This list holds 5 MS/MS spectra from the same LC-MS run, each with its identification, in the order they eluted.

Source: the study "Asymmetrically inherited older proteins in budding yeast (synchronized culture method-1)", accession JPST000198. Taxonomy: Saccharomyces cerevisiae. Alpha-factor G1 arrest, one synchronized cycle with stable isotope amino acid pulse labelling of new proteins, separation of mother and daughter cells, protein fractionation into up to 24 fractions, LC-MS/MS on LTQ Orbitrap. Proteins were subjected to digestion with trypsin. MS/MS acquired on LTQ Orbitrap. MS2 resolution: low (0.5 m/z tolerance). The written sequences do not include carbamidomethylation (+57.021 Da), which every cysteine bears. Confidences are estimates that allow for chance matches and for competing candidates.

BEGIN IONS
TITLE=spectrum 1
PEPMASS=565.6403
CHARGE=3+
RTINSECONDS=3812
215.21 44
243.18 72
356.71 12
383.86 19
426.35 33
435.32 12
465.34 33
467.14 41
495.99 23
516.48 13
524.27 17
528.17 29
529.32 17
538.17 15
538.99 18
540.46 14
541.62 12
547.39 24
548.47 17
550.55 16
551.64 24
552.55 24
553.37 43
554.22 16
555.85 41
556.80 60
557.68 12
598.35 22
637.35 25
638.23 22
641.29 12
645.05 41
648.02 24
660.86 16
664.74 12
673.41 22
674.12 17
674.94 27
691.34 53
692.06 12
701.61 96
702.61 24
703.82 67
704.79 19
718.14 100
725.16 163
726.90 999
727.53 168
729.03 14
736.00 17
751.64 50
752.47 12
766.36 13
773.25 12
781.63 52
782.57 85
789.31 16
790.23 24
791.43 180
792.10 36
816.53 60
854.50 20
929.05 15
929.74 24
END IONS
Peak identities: 215.21 a2, 243.18 b2, 465.34 y8(2+), 637.35 b6, 648.02 y11(2+), 691.34 y12(2+), 718.14 y13-H2O(2+), 726.90 y13(2+), 782.57 y14-H2O(2+), 791.43 y14(2+), 816.53 y7, 929.74 y8
Leading candidate: IEASVHEISNSYVLK(+6) (confident)
Precursor mass error: +0.5 ppm
Observed mass: 1693.899 Da

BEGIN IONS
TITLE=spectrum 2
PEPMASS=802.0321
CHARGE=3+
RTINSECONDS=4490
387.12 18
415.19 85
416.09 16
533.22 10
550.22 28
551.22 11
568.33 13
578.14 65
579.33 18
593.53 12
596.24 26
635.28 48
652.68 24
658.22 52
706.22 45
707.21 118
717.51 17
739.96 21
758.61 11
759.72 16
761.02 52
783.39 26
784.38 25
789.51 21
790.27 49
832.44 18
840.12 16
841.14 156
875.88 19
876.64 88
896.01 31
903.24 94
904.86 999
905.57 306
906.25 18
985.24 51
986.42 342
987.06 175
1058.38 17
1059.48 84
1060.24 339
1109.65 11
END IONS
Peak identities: 415.19 b4-H2O, 416.09 b4-H2O iso1, 578.14 b5-H2O, 579.33 b5-H2O iso1, 635.28 b6-H2O, 658.22 y18(3+), 706.22 b7-H2O, 761.02 y14(2+), 841.14 y15(2+), 876.64 y16(2+), 896.01 y17-H2O(2+), 904.86 y17(2+), 986.42 y18(2+), 1060.24 y19(2+)
Leading candidate: EGVFYGACSELCGTGHANMPIK(+6) (probable)
Precursor mass error: -0.3 ppm
Observed mass: 2403.074 Da

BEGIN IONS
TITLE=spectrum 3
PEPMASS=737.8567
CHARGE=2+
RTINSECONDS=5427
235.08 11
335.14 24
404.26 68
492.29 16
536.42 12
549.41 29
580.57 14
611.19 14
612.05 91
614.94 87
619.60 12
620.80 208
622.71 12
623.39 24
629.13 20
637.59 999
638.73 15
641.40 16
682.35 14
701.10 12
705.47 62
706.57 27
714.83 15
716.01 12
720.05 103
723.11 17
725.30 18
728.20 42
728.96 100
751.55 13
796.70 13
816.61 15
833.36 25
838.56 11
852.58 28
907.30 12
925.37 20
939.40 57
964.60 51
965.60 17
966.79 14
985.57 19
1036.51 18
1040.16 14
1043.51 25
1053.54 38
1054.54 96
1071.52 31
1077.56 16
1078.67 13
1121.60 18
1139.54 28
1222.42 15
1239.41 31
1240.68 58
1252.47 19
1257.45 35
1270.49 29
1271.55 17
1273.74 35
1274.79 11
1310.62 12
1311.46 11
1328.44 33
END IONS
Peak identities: 404.26 b3-NH3, 612.05 y11-H2O(2+), 620.80 y11(2+), 623.39 b5, 637.59 y6, 638.73 y6 iso1, 728.96 precursor-H2O(2+), 852.58 y8, 1054.54 y10, 1240.68 y11
Leading candidate: SFWDSNTGGLWAK(+6) (confident)
Precursor mass error: +0.3 ppm
Observed mass: 1473.699 Da

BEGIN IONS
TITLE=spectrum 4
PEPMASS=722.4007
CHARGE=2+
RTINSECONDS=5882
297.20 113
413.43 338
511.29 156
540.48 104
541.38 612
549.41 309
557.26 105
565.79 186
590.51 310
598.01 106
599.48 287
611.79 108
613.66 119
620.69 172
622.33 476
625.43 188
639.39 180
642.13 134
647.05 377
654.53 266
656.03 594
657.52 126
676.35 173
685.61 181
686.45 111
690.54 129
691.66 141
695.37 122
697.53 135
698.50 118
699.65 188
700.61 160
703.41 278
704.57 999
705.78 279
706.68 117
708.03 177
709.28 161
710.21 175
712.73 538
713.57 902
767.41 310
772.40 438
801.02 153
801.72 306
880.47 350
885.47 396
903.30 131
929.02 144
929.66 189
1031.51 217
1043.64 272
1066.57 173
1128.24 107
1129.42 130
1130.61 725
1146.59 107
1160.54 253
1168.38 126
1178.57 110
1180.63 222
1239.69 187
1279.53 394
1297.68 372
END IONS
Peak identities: 413.43 y3, 541.38 y4, 565.79 y9(2+), 622.33 y10(2+), 625.43 b6-H2O, 654.53 y5, 713.57 precursor-H2O(2+), 772.40 b7-H2O, 801.72 y6, 885.47 b8-H2O, 929.66 y7, 1031.51 b9, 1043.64 y8, 1130.61 y9, 1160.54 b10-H2O, 1178.57 b10
Leading candidate: EAISNQFIQFLK(+6) (confident)
Precursor mass error: +0.2 ppm
Observed mass: 1442.787 Da

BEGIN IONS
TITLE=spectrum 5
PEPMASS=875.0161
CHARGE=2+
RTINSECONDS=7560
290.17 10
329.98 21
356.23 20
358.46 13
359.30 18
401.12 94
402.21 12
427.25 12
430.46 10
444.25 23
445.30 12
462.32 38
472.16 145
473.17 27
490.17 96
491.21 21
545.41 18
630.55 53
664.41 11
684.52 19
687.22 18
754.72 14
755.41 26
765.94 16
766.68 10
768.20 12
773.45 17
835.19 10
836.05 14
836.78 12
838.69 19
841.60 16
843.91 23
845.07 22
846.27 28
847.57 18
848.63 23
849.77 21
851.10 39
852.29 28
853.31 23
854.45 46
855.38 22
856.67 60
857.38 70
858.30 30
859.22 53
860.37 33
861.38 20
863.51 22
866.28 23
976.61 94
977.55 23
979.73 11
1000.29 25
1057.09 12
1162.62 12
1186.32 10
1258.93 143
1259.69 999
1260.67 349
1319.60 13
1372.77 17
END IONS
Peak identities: 462.32 a5, 472.16 b5-H2O, 473.17 b5-H2O iso1, 490.17 b5, 491.21 b5 iso1, 630.55 y12(2+), 755.41 b8-H2O, 854.45 b9-H2O, 855.38 b9-H2O iso1, 976.61 y9, 977.55 y9 iso1, 1259.69 y12, 1260.67 y12 iso1
Leading candidate: FAASIPSVVNVLDAVIK(+6) (probable)
Precursor mass error: -0.2 ppm
Observed mass: 1748.018 Da